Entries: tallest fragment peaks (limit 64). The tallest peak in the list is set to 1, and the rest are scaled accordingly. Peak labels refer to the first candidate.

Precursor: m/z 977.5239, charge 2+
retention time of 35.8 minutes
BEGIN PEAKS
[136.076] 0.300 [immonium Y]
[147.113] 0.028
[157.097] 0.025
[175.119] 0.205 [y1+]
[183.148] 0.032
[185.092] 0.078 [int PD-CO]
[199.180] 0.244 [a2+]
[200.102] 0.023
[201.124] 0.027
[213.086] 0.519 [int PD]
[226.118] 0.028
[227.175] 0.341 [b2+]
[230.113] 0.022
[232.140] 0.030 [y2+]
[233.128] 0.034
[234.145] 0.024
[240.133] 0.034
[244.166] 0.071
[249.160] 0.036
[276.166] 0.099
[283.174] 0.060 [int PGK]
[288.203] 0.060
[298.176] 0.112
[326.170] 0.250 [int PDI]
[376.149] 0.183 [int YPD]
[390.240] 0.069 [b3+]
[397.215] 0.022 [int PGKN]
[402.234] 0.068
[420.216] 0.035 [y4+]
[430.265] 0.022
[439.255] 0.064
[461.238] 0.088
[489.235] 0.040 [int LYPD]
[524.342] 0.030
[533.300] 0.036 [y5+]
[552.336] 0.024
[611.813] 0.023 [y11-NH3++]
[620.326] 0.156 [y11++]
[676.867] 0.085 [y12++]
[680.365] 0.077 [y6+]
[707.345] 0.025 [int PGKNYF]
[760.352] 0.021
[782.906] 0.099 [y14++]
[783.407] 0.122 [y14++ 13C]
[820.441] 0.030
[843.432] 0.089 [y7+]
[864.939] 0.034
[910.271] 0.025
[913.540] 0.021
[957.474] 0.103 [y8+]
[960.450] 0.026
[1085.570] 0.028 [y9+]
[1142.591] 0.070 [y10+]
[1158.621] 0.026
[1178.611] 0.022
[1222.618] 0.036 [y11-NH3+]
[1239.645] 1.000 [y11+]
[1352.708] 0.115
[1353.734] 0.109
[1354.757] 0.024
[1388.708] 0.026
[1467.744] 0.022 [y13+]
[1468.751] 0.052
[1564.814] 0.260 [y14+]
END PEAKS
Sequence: ILYPDIPGKNYFLTSGR
Estimated probability: 0.99
Modified residues: none; Molecular formula: C92H140N22O25; Calculated monoisotopic mass: 1953.0360 Da; Mass error: -1.4 ppm; Intensity explained: 76%; Backbone bonds with an ion: 14 of 16; Protein match: DUB-associated factor 1 (DUF1, Q99247); Organism: Saccharomyces cerevisiae; Residues the ladder does not order: T14-S15

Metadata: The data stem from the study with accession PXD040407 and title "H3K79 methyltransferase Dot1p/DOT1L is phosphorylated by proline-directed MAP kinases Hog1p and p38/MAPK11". Biological source: Saccharomyces cerevisiae. Conditions of this sample: material: purified Dot1p protein (gel band). The digesting enzyme was trypsin. Instrument | Q Exactive HF.